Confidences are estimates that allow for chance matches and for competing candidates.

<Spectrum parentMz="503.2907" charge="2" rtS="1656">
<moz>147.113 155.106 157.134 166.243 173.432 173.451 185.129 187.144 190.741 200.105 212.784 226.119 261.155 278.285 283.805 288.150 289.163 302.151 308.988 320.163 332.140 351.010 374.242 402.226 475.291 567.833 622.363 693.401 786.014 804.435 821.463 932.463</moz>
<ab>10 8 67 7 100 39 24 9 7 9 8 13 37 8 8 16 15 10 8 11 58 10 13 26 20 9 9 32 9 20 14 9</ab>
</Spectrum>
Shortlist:
- ALQAFTLNK (prob. 99%)
Mods: none | Mass error: +1.4 ppm | Matched intensity: 47% | Backbone bonds with an ion: 7 of 8 | Source protein: Glycoside hydrolase, family 4 (CD630_25090, Q182J3) | Location: 415-423 | Protein's organism: Clostridioides difficile | Residues the ladder does not order: A1-L2
Peaks accounted for:
y(1) 147.113
a(2) 157.134
b(2) 185.129
internal-QA 200.105
y(2) 261.155
internal-AFT-H2O 302.151
internal-AFT 320.163
y(3) 374.242
y(7)-H2O^2 402.226
y(4) 475.291
y(5) 622.363
y(6) 693.401
y(7)-NH3 804.435
y(7) 821.463

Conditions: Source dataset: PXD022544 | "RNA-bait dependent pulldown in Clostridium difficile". Biological source: Clostridioides difficile 630. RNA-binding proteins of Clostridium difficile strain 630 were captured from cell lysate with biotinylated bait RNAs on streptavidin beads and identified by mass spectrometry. Recorded for this sample: strain: 630; material: cell lysate; extract: RNA-bait pull-down eluate (streptavidin beads). Proteins were subjected to digestion with trypsin. Which instrument and fragmentation? Orbitrap Fusion and HCD.